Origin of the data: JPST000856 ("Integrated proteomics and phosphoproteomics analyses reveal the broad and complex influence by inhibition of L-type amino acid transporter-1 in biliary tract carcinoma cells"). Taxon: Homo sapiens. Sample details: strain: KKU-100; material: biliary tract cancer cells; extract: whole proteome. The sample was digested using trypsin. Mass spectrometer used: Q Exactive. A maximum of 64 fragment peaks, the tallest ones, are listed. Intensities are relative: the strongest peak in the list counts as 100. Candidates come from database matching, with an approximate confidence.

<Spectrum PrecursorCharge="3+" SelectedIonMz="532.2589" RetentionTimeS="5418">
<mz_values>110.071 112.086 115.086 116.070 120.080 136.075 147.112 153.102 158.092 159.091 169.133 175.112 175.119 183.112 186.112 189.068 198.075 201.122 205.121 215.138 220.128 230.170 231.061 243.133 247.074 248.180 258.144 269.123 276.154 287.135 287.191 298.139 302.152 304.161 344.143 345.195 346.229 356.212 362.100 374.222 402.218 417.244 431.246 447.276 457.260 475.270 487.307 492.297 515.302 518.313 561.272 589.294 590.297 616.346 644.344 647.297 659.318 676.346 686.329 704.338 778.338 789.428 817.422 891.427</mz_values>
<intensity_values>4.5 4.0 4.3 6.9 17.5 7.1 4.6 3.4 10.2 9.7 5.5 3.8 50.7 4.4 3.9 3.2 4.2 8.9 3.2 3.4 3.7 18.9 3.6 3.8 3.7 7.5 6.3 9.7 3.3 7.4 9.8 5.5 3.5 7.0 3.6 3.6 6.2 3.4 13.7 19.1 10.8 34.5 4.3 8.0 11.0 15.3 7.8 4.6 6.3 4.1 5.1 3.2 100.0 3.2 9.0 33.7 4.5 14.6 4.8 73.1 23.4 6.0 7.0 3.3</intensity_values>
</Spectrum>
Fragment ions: y1 175.119, y2 304.161, y3 417.244, y5 647.297, y6 778.338, y7 891.427, b1 287.191, b2 374.222, b3 475.270, b4 590.297, b5 704.338, b6 817.422, y1-NH3 158.092, y2-NH3 287.135, b2-H2O 356.212, b3-H2O 457.260, b5-H2O 686.329, a2 346.229, a3 447.276, a5 676.346, a6 789.428, IE-CO internal 215.138, DD internal 231.061, IE internal 243.133, MD internal 247.074, DDI internal 344.143, MDD internal 362.100, immonium R-NH3 112.086, cleaved tag 230.170
Rank 1: [+229.1629]-GSTDNLMDDIER, probability 99%
PTMs: a TMT 6/10/11-plex tag on the N-terminus
Calculated monoisotopic mass: 1593.7507 Da
Precursor mass error: +2.6 ppm
Matched intensity: 71%
Cleavages seen: 10 of 11
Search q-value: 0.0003
Protein: T-complex protein 1 subunit theta (CCT8, P50990)
Organism: Homo sapiens
Neutral mass: 1593.755 Da
Residues whose order the peaks leave open: none